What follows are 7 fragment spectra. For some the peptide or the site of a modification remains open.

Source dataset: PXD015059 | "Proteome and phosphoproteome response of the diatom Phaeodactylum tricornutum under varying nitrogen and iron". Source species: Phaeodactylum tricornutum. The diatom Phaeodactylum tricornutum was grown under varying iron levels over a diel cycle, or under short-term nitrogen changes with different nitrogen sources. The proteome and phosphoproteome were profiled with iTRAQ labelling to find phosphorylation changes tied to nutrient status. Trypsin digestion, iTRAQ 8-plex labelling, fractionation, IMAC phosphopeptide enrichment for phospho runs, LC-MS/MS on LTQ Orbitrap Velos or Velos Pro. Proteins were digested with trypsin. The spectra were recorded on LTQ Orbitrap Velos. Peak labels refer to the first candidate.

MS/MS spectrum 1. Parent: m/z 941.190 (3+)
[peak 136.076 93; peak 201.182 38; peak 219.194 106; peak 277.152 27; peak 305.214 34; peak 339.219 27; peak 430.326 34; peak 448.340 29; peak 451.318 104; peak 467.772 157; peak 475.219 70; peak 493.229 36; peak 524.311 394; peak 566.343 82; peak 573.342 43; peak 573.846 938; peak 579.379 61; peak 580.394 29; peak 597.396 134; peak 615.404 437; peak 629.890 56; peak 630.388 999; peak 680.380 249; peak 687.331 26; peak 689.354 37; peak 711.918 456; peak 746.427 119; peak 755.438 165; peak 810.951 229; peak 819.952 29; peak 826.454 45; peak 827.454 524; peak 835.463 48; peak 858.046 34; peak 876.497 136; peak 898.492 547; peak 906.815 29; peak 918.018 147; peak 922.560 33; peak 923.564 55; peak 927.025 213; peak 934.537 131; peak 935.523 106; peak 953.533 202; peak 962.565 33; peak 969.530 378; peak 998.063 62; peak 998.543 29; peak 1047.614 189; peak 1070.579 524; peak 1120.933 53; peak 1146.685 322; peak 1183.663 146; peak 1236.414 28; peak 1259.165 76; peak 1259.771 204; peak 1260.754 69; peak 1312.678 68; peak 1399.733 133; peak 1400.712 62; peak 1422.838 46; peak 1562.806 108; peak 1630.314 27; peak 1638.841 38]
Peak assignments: 451.318 [y1 +K(itraq8)] | 566.343 [y2 +D] | 680.380 [y3 +N] | 827.454 [y4 +F] | 898.492 [y5 +A] | 969.530 [y6 +A] | 1070.579 [y7 +T] | 1183.663 [y8 +I] | 1399.733 [y10 +SE] | 1562.806 [y11 +Y] | 835.463 [b6] | 934.537 [b7 +V] | 1047.614 [b8 +L] | 1146.685 [b9 +V] | 1259.771 [b10 +L] | 1422.838 [b11 +Y] | 935.523 [precursor-NH3 3+] | 493.229 [internal LYSE] | 136.076 [imm. Y] | 305.214 [whole tag]
Shortlist:
#1 (itraq8)-TVGAAMVLVLYSEITAAFNDK(itraq8) 99%
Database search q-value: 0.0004; Species: Phaeodactylum tricornutum

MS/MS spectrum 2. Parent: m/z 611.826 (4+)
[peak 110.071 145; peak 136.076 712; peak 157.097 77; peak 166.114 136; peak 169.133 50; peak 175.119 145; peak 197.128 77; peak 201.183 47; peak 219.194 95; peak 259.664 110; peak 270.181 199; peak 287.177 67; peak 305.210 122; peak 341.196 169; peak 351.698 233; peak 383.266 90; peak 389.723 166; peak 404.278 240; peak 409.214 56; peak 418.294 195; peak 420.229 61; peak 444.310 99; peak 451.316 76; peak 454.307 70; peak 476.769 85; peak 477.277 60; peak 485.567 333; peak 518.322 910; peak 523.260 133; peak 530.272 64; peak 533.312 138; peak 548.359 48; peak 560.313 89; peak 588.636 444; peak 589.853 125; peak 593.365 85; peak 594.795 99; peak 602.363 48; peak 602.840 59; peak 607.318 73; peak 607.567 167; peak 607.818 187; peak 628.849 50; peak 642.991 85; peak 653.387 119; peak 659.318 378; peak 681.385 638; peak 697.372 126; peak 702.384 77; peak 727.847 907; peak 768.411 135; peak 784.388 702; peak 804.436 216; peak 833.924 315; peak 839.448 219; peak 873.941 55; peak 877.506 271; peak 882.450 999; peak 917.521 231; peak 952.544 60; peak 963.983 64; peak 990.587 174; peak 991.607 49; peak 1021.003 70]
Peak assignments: 175.119 [y1 +R] | 166.114 [y2 2+ +R] | 287.177 [y4 2+ +IE] | 702.384 [y5 +E] | 351.698 [y5 2+] | 409.214 [y6 2+ +D] | 530.272 [y8 2+ +IE] | 594.795 [y9 2+ +E] | 659.318 [y10 2+ +E] | 727.847 [y11 2+ +H] | 485.567 [y11 3+] | 784.388 [y12 2+ +I] | 523.260 [y12 3+] | 833.924 [y13 2+ +V] | 882.450 [y14 2+ +P] | 588.636 [y14 3+] | 963.983 [y15 2+ +Y] | 642.991 [y15 3+] | 1021.003 [y16 2+ +N] | 404.278 [b1 +(itraq8)-V] | 518.322 [b2 +N] | 681.385 [b3 +Y] | 877.506 [b5 +PV] | 990.587 [b6 +I] | 628.849 [b8 2+ +HE] | 873.941 [y14-NH3 2+] | 653.387 [a3] | 607.318 [precursor-H2O 4+] | 607.567 [precursor-NH3 4+] | 169.133 [internal PV-CO] | 197.128 [internal PV] | 110.071 [imm. H] | 136.076 [imm. Y] | 305.210 [whole tag] | 607.818 [precursor-NH3 4+ 13C]
Shortlist:
#1 (itraq8)-VNYPVIHEEIEDEIERR 99%
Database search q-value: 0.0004; Species: Phaeodactylum tricornutum

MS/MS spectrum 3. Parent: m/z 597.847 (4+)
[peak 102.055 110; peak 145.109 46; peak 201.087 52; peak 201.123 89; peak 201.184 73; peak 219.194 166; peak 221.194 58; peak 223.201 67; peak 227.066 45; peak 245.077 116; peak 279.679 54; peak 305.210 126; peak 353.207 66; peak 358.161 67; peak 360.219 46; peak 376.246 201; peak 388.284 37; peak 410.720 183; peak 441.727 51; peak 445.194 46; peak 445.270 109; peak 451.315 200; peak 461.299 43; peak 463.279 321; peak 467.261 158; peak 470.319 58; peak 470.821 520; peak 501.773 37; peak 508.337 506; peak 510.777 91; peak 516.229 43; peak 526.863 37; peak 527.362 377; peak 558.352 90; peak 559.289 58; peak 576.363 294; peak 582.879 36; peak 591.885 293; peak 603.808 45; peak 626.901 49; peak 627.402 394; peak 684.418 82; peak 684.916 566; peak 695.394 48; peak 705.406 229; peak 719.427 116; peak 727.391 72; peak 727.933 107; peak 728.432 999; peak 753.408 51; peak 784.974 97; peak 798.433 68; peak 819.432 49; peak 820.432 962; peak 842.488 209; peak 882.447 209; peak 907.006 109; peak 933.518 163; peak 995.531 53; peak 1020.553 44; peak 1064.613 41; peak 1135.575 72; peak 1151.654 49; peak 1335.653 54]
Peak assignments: 451.315 [y1 +K(itraq8)] | 508.337 [y2 +G] | 470.821 [y3 2+ +K(itraq8)] | 527.362 [y4 2+ +L] | 591.885 [y5 2+ +E] | 627.402 [y6 2+ +A] | 684.916 [y7 2+ +D] | 728.432 [y8 2+ +S] | 784.974 [y9 2+ +L] | 842.488 [y10 2+ +D] | 907.006 [y11 2+ +E] | 376.246 [b1 +(itraq8)-A] | 463.279 [b2 +S] | 576.363 [b3 +I] | 705.406 [b4 +E] | 820.432 [b5 +D] | 933.518 [b6 +L] | 1020.553 [b7 +S] | 1135.575 [b8 +D] | 1335.653 [b10 +AE] | 582.879 [y5-H2O 2+] | 719.427 [y8-H2O 2+] | 445.270 [b2-H2O] | 558.352 [b3-H2O] | 201.087 [internal AE] | 201.123 [internal SI] | 227.066 [internal ED-H2O] | 245.077 [internal ED] | 358.161 [internal IED] | 445.194 [internal SIED] | 102.055 [imm. E] | 305.210 [whole tag]
Shortlist:
#1 (itraq8)-ASIEDLSDAELK(itraq8)GK(itraq8) 99%
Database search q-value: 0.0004; Species: Phaeodactylum tricornutum

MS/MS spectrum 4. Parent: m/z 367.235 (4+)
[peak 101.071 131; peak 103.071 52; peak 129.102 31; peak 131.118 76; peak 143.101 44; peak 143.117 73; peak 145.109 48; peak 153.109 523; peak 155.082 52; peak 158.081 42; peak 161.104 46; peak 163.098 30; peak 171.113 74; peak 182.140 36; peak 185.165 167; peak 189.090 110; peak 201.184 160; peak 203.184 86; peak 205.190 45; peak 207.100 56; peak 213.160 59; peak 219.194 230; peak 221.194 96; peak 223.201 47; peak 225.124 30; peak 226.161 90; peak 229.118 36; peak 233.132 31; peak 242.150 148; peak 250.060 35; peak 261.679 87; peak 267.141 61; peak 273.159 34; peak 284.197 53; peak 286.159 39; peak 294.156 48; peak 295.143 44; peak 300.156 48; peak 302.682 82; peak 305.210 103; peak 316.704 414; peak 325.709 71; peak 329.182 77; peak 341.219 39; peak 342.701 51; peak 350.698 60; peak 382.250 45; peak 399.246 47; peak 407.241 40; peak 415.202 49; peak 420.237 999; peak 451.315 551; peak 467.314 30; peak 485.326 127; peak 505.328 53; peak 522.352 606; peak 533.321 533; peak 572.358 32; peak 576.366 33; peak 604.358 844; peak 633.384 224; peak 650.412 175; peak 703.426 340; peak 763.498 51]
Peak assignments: 451.315 [y1 +K(itraq8)] | 226.161 [y1 2+] | 522.352 [y2 +A] | 261.679 [y2 2+] | 650.412 [y3 +Q] | 325.709 [y3 2+] | 763.498 [y4 +I] | 382.250 [y4 2+] | 420.237 [b1 +(itraq8)-D] | 533.321 [b2 +I] | 604.358 [b3 +A] | 703.426 [b4 +V] | 633.384 [y3-NH3] | 505.328 [a2] | 576.366 [a3] | 143.117 [internal AV-CO] | 171.113 [internal AV] | 185.165 [internal VI-CO] | 213.160 [internal VI] | 242.150 [internal IQ] | 284.197 [internal IAV] | 341.219 [internal VIQ] | 101.071 [imm. Q] | 305.210 [whole tag]
Shortlist:
#1 (itraq8)-DIAVIQAK(itraq8) 99%
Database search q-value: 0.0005; Species: Phaeodactylum tricornutum

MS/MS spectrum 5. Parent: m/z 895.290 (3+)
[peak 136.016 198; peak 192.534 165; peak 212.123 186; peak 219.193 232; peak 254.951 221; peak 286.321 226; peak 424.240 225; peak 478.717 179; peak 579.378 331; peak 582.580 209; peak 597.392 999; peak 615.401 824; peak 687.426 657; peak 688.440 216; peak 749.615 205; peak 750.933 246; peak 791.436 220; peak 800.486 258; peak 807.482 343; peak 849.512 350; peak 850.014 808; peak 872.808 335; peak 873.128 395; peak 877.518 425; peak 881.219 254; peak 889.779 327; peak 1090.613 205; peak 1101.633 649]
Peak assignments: -
Shortlist: unidentified

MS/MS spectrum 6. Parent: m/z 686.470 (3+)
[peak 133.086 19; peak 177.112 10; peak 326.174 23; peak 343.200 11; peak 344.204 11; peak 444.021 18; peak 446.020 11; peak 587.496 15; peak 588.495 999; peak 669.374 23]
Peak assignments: -
Shortlist: unidentified

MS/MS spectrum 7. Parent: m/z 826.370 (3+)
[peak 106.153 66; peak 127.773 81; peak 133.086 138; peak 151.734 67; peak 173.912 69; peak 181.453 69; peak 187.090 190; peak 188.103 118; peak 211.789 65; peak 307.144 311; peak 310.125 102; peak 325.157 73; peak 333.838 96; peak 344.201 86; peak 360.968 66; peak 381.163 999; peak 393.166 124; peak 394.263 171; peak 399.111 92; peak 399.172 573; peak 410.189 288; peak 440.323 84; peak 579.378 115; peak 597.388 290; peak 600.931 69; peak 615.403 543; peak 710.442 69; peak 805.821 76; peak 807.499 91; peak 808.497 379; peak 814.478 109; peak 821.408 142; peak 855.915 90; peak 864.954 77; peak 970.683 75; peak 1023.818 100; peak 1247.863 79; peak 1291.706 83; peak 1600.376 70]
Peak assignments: -
Shortlist: no reliable match